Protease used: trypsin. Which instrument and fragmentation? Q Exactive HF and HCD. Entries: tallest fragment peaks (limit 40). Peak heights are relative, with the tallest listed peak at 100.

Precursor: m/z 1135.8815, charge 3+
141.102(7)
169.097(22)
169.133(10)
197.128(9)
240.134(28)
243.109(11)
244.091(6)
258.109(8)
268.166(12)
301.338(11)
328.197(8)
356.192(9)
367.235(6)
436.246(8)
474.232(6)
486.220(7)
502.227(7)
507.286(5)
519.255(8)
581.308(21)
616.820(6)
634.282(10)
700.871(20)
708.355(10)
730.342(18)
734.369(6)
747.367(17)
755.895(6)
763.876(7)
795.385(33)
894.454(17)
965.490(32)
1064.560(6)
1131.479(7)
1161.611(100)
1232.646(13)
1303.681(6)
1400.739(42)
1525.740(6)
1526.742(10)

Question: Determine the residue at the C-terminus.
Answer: K (lysine).

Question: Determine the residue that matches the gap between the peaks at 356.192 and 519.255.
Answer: The spacing of 163.063 matches tyrosine (Y), whose residue mass is 163.063.

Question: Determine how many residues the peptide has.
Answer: A total of 33 residues.

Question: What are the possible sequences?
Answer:
* AGNLYDISEDNSLQELDQPAAPVAVSSNASTTK, very strong

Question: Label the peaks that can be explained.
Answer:
| m/z | ion |
|---|---|
| 141.102 | PA-CO internal |
| 169.097 | PA internal |
| 169.133 | PV-CO internal |
| 197.128 | PV internal |
| 240.134 | PAA internal |
| 243.109 | b3 |
| 244.091 | DQ internal |
| 258.109 | QE internal |
| 268.166 | APV internal |
| 328.197 | a4 |
| 356.192 | b4 |
| 367.235 | PVAV internal |
| 436.246 | y4 |
| 486.220 | QELD internal |
| 502.227 | b5-NH3 |
| 519.255 | b5 |
| 581.308 | y12++ |
| 616.820 | y13++ |
| 634.282 | b6 |
| 700.871 | y15++ |
| 708.355 | y7 |
| 730.342 | b7-NH3 |
| 747.367 | b7 |
| 755.895 | y16-H2O++ |
| 795.385 | y8 |
| 894.454 | y9 |
| 965.490 | y10 |
| 1064.560 | y11 |
| 1161.611 | y12 |
| 1232.646 | y13 |
| 1303.681 | y14 |
| 1400.739 | y15 |
| 1525.740 | y29++ |

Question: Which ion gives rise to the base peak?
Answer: m/z 1161.611 is identified as y12, representing the last 12 residues (PVAVSSNASTTK), charge 1+.

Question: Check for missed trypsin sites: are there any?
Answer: No, none.